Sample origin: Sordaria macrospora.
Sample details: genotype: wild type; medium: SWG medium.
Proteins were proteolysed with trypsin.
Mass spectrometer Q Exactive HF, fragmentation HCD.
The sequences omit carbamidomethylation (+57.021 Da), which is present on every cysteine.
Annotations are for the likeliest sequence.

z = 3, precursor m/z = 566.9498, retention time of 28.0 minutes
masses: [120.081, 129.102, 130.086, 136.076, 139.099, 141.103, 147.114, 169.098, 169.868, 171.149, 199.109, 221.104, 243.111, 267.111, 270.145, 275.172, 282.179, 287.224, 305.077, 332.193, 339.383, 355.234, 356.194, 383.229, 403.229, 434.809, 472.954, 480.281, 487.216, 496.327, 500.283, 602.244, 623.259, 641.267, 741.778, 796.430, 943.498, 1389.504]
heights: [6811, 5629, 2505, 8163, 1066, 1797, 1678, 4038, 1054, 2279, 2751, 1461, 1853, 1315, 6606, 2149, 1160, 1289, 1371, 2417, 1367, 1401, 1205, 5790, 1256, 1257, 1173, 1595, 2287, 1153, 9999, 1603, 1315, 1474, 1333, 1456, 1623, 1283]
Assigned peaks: {"y1": 147.11, "y2": 275.17, "y3": 332.19, "y4": 403.23, "y5": 500.28, "b2": 199.11, "b3": 270.15, "b4": 383.23, "b5": 480.28, "y1-H2O": 129.10, "y1-NH3": 130.09, "a4": 355.23, "int. PA-CO": 141.10, "int. PA": 169.10, "int. PPYE": 487.22, "int. PPYED": 602.24, "immonium Y": 136.08}
Potential peptides:
- TPALPPYEDNTPAGQK [99%]
Calculated mass: 1697.8261 Da
Explained intensity: 64%
Order not fixed by the main ion series: T1-P2, P6-T11